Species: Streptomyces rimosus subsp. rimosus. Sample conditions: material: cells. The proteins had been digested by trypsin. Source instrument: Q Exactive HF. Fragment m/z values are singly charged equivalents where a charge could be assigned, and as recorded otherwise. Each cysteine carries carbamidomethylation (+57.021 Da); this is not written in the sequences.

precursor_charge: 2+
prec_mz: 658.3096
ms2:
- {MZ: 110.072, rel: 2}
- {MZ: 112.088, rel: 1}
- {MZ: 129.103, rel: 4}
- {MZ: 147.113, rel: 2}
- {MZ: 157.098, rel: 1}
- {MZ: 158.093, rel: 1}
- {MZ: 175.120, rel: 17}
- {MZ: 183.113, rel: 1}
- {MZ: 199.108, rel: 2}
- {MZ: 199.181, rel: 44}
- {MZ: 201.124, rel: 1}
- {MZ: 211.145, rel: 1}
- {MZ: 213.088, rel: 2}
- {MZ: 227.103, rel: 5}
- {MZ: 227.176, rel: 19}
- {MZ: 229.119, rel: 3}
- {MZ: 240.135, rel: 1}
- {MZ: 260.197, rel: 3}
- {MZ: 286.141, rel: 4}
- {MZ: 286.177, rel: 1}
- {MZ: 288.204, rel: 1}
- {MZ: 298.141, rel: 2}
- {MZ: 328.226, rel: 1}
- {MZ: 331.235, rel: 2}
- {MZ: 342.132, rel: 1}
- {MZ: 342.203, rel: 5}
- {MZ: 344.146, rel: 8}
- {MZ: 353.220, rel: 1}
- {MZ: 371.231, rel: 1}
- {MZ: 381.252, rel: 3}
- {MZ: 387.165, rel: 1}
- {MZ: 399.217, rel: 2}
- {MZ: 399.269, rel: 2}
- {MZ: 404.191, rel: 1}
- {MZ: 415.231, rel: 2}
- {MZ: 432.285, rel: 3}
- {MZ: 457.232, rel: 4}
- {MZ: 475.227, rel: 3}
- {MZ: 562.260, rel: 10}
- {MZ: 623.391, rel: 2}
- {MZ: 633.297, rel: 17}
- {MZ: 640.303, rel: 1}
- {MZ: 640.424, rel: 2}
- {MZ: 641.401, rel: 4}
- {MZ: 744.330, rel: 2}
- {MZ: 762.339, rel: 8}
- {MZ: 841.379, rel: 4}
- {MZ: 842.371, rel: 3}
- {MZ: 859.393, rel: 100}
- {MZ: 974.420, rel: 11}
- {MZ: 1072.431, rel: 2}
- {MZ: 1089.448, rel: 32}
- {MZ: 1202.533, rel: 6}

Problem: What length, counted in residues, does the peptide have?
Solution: Residues: 12.

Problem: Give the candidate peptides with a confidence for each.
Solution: ILDDPEASANDR [99%]

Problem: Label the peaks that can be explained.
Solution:
mz,ion
112.088,imm(R-NH3)
158.093,y(1)-NH3
175.120,y(1)
199.108,internal PE-CO
199.181,a(2)
201.124,internal LD-CO
213.088,internal DP
227.103,internal PE
227.176,b(2)
229.119,internal LD
298.141,internal PEA
342.132,internal DPE
342.203,b(3)
344.146,internal LDD
387.165,y(3)-NH3
404.191,y(3)
457.232,b(4)
475.227,y(4)
562.260,y(5)
633.297,y(6)
744.330,y(7)-H2O
762.339,y(7)
842.371,y(8)-NH3
859.393,y(8)
974.420,y(9)
1072.431,y(10)-NH3
1089.448,y(10)
1202.533,y(11)

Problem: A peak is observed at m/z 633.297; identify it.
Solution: You are looking at y(6) at m/z 633.297, which corresponds to the last 6 residues (ASANDR), charge 1+.

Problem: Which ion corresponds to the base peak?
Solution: mz=859.393; ion=y(8); description=the last 8 residues (PEASANDR), charge 1+